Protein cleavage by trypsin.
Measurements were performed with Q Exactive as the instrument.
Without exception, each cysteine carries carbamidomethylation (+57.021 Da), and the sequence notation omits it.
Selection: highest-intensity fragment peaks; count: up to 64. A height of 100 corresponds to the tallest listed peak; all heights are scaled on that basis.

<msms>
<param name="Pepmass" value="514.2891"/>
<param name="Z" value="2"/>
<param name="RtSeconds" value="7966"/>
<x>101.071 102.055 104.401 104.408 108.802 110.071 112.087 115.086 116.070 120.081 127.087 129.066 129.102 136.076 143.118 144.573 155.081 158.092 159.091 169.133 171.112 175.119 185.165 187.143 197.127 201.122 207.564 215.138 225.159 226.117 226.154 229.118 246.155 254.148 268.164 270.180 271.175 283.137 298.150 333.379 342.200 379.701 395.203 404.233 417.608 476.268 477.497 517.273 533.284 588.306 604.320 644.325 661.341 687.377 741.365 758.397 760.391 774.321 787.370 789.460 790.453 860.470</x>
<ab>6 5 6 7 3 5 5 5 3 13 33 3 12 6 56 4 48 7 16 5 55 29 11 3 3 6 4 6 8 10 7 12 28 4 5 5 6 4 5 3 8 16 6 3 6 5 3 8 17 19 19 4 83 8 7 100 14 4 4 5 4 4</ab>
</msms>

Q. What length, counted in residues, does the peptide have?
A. 11 residues in total.

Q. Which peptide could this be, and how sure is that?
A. GLVPGAGGMLR
ID confidence: 0.99

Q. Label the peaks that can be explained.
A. internal-GA-CO 101.071, immonium R-NH3 112.087, internal-PG-CO 127.087, internal-GA 129.066, a2 143.118, internal-PG 155.081, y1-NH3 158.092, internal-VP-CO 169.133, b2 171.112, y1 175.119, internal-VP 197.127, internal-PGA 226.117, internal-VPG 254.148, b3 270.180, y2-NH3 271.175, internal-PGAG 283.137, y8++ 379.701, y4 476.268, y5 533.284, y6 604.320, y7 661.341, y8-NH3 741.365, y8 758.397

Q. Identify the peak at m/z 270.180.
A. The ion b3 gives the peak at m/z 270.180; it corresponds to the first 3 residues (GLV), charge 1+.

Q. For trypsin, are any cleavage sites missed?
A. No missed sites.

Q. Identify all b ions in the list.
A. b2 and b3.

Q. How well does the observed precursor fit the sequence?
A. m/z calculated: 514.2895. Resulting error: -0.8 ppm.